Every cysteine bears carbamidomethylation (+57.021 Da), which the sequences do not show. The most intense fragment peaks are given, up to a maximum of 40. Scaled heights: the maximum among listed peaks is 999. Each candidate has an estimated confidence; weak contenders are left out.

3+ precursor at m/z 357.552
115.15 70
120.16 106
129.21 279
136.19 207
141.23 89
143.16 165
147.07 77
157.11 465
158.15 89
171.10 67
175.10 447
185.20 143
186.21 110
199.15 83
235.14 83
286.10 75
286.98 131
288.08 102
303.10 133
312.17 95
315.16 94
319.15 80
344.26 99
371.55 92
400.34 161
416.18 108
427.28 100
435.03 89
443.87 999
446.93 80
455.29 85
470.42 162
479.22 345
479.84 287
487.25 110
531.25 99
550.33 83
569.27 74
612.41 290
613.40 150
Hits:
* LASGLGQLRR [0.99]
Modifications: none
Theoretical neutral mass: 1069.6356 Da
Backbone bonds with an ion: 5 of 9
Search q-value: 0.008
Measured neutral mass: 1069.634 Da
Order not fixed by the main ion series: G4-L5, G6-R9
Peak annotations: 157.11: a2 or y1-H2O, 175.10: y1, 185.20: b2, 315.16: y5²⁺, 400.34: y7²⁺, 427.28: y3-NH3, 443.87: y8²⁺, 479.22: y9²⁺

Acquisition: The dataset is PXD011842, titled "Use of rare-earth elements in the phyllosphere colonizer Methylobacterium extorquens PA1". Taxonomy: Methylorubrum extorquens PA1. Conditions of this sample: strain: PA1; material: bacterial cells. For digestion, trypsin was used. Data were collected with HCD fragmentation on Orbitrap Fusion. MS2 resolution: low (0.5 m/z tolerance).